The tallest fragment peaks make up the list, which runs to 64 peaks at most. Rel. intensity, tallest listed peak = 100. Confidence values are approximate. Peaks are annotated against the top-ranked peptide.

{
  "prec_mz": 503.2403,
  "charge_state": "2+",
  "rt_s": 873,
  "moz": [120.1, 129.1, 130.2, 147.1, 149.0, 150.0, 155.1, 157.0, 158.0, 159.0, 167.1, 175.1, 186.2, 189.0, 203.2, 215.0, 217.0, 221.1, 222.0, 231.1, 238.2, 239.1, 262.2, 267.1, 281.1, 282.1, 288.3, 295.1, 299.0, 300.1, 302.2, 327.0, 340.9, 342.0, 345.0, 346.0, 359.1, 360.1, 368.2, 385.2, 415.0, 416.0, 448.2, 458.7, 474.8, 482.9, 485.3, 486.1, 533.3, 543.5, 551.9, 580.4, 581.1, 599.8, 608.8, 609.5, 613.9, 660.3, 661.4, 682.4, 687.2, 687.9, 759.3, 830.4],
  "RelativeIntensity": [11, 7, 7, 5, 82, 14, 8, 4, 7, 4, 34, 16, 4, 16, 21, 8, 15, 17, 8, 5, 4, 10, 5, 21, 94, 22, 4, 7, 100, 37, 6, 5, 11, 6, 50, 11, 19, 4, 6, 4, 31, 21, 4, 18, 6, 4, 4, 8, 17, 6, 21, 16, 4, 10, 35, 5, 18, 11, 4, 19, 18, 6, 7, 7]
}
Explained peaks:
  238.2 y4^2
  345.0 b4
  660.3 b6
  327.0 b4-H2O
  147.1 a2
  175.1 y1 or b2
Possible peptides:
* SSGIWENGR: 0.85
Mods: none; Molecular formula: C42H64N14O15; Precursor mass error: -1.5 ppm; Share of listed intensity explained: 9%; Backbone bonds with an ion: 3 of 8; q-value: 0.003; Measured neutral mass: 1004.466 Da; Residues the ladder does not order: S1-I4, N7-R9

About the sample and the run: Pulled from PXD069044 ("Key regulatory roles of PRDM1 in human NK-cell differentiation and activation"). organism=Homo sapiens. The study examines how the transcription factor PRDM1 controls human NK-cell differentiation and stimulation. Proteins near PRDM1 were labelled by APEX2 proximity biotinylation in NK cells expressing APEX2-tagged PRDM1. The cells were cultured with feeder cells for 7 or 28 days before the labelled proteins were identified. Recorded for this sample: material: primary NK cells; treatment: feeder cell co-culture; time: 7 days. The peptides come from proteins digested with trypsin. Fragmentation was carried out by HCD, with Orbitrap Fusion Lumos as the instrument. Low-resolution MS/MS; allow 0.5 m/z on fragment masses.